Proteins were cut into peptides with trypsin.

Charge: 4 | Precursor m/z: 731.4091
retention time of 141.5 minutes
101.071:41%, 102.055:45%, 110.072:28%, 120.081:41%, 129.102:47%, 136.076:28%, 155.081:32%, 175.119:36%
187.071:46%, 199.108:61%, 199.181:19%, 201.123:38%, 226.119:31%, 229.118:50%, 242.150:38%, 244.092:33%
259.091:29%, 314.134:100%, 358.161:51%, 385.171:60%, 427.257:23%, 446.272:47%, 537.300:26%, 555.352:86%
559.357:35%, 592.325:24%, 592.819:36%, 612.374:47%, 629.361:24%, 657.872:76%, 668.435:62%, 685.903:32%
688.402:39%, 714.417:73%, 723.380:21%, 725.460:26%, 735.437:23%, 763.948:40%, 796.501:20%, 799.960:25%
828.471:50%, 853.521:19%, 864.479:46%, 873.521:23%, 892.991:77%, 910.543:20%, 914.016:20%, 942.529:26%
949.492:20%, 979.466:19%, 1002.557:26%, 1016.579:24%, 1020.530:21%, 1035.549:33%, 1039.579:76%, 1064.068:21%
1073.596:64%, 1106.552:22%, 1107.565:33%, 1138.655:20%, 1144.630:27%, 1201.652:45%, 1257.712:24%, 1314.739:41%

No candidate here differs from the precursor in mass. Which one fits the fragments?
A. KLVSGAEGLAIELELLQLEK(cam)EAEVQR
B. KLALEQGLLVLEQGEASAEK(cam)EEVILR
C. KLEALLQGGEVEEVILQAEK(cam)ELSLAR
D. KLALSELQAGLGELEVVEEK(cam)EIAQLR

Select C (KLEALLQGGEVEEVILQAEK(cam)ELSLAR).

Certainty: fairly high
Fragment ions: [(101.071, "Q immonium"), (102.055, "E immonium"), (175.119, "y1"), (187.071, "int GE"), (201.123, "int LS"), (229.118, "int EV"), (242.150, "int LQ"), (244.092, "int GGE"), (259.091, "int EE"), (358.161, "int EVE"), (427.257, "b8++"), (446.272, "y4"), (537.300, "y9++"), (555.352, "b5"), (559.357, "y5"), (592.325, "y10-H2O++"), (592.819, "y10-NH3++"), (657.872, "y11++"), (668.435, "b6"), (688.402, "y6"), (714.417, "y12++"), (763.948, "y13++"), (796.501, "b7"), (828.471, "y14++"), (853.521, "b8"), (873.521, "y7"), (892.991, "y15++"), (910.543, "b9"), (942.529, "y16++"), (1002.557, "y8"), (1035.549, "y18++"), (1039.579, "b10"), (1064.068, "y19++"), (1073.596, "y9"), (1138.655, "b11"), (1201.652, "y10"), (1314.739, "y11")]